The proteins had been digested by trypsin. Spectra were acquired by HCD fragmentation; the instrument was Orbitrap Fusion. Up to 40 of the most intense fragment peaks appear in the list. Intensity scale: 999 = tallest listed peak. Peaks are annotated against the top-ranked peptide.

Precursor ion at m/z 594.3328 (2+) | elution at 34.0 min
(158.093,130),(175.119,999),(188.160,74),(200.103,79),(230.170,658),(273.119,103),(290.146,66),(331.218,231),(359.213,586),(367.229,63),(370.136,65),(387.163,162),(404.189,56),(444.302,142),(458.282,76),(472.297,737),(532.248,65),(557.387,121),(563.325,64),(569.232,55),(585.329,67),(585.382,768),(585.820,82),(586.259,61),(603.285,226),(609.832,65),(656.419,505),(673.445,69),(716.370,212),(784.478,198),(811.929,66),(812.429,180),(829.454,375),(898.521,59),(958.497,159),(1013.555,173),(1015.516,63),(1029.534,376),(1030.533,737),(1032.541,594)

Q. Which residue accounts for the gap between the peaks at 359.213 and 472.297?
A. Here the gap is 113.084, a match for leucine or isoleucine (L/I) with its residue mass of 113.084.

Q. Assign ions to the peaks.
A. 175.12 -> y1, 290.15 -> y2, 404.19 -> y3, 532.25 -> y4, 603.29 -> y5, 716.37 -> y6, 829.45 -> y7, 359.21 -> b1, 472.30 -> b2, 585.38 -> b3, 656.42 -> b4, 784.48 -> b5, 898.52 -> b6, 1013.56 -> b7, 158.09 -> y1-NH3, 273.12 -> y2-NH3, 387.16 -> y3-NH3, 586.26 -> y5-NH3, 812.43 -> y7-NH3, 331.22 -> a1, 444.30 -> a2, 557.39 -> a3, 585.33 -> precursor-H2O 2+, 585.82 -> precursor-NH3 2+, 200.10 -> internal-AQ, 230.17 -> cleaved tag

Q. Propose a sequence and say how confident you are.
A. (tmt)-ELIAQNDR
Conf.: 0.99